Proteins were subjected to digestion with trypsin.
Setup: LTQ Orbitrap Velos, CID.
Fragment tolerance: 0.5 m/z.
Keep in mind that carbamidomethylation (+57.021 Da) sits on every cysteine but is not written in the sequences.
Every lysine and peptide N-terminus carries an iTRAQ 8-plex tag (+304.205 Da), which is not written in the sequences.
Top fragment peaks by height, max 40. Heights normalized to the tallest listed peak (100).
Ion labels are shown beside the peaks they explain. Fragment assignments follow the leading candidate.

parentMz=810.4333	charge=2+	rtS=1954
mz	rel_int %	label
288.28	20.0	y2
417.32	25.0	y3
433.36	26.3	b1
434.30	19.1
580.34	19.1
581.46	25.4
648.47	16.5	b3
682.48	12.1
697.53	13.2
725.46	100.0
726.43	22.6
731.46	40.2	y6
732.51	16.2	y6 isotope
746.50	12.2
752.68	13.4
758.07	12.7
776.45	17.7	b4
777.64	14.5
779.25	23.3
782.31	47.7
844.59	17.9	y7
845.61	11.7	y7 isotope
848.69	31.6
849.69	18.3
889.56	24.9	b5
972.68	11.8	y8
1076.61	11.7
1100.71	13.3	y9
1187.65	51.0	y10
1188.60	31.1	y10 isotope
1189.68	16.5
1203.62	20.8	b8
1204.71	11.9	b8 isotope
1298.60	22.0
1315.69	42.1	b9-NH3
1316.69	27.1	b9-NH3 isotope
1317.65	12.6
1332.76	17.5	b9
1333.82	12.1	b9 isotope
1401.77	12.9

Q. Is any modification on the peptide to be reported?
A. No, none to report.

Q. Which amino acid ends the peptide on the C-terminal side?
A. R, arginine.

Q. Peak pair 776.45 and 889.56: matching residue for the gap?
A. The spacing of 113.11 matches leucine or isoleucine (L/I), whose residue mass is 113.08.

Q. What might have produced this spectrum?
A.
- QSQQIAQDELR (99%)

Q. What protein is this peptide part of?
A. Vacuolar protein sorting-associated protein 11 homolog (Vps11, D3ZTB4, Rattus norvegicus), residues 782 to 792.